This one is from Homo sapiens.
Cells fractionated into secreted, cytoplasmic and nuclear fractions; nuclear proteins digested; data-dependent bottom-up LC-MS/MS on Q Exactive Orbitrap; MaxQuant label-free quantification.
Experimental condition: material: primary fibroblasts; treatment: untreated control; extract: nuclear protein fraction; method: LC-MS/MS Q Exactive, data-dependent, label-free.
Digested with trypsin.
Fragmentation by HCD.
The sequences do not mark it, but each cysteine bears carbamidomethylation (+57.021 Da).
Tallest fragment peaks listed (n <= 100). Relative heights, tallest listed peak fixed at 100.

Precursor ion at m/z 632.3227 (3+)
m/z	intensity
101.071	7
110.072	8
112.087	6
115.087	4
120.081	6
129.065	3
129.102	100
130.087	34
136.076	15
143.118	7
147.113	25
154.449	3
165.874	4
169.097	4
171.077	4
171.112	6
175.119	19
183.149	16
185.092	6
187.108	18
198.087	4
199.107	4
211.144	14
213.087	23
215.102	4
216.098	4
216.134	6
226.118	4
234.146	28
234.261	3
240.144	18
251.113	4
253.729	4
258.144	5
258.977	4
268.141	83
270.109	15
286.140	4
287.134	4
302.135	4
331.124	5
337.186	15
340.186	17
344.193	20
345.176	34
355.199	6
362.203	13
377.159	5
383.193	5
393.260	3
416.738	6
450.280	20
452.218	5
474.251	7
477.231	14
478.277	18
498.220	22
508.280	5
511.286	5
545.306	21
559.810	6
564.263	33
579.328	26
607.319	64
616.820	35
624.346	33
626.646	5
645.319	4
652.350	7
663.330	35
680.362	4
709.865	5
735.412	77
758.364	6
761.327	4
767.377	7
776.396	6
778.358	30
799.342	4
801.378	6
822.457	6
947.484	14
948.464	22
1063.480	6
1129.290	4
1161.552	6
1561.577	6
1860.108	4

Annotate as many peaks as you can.
147.11,y1 +K
234.15,y2 +S
362.20,y3 +Q
477.23,y4 +D
564.26,y5 +S
663.33,y6 +V
778.36,y7 +D
948.46,y9 +GL
1063.48,y10 +D
268.14,b2 +[Gln->pyro-Glu]-QR
478.28,b4 +PL
607.32,b5 +E
735.41,b6 +K
416.74,b7^2+ +P
474.25,b8^2+ +D
616.82,b11^2+ +GLD
709.87,b13^2+ +VS
767.38,b14^2+ +D
129.10,y1-18
130.09,y1-17
216.13,y2-18
344.19,y3-18
345.18,y3-17
645.32,y6-18
761.33,y7-17
251.11,b2-17
240.14,a2
450.28,a4
579.33,a5
626.65,parent-17^3+
143.12,GL-28 internal
169.10,VS-18 internal
171.11,GL internal
183.15,PL-28 internal
185.09,PD-28 internal
187.11,VS internal
198.09,QS-18 internal
211.14,PL internal
213.09,PD internal
215.10,DV internal
216.10,QS internal
258.14,EK internal
270.11,PDG internal
286.14,DGL internal
302.14,DVS internal
331.12,SDQ internal
337.19,EKP-18 internal
340.19,PLE internal
355.20,EKP internal
383.19,PDGL internal
498.22,PDGLD internal
680.36,PLEKPD internal
101.07,imm(Q)
112.09,imm(R-17)

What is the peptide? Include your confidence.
{"[Gln->pyro-Glu]-QRPLEKPDGLDVSDQSK": "99%"}

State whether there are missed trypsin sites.
No.

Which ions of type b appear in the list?
b2, b4, b5, b6, b7, b8, b11, b13 and b14.

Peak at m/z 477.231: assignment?
Ion y4 is the peak at m/z 477.231: the last 4 residues (DQSK), charge 1+.